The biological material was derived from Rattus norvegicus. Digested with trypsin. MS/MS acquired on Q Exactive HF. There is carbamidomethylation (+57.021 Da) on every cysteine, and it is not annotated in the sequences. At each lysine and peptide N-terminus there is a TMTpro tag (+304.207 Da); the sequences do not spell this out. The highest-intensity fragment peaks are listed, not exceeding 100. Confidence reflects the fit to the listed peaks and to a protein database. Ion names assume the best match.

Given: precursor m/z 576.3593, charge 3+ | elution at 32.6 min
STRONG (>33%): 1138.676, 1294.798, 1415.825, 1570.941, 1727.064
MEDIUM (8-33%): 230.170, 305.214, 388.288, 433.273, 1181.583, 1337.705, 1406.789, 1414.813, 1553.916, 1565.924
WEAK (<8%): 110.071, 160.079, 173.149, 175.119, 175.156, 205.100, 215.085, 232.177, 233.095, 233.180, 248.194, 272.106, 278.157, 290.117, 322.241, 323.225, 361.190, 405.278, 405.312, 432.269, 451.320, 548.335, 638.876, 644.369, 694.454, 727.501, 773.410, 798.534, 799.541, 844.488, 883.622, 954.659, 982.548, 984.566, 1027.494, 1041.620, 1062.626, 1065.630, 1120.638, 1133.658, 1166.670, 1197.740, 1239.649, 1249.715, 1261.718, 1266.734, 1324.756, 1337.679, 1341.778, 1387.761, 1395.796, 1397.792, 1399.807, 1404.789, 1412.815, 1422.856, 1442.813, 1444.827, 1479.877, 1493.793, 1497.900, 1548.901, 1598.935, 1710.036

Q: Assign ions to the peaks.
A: 451.320 = y1 +K, 883.622 = y2 +K, 954.659 = y3 +A, 1197.740 = y5 +NE, 1294.798 = y6 +P, 432.269 = y6^3+, 433.273 = b1 +Q, 644.369 = b3 +PN, 773.410 = b4 +E, 638.876 = b6^2+ +AK, 405.278 = a1, 1727.064 = precursor, 305.214 = whole tag

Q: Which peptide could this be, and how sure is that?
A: QPNEAKK [99%]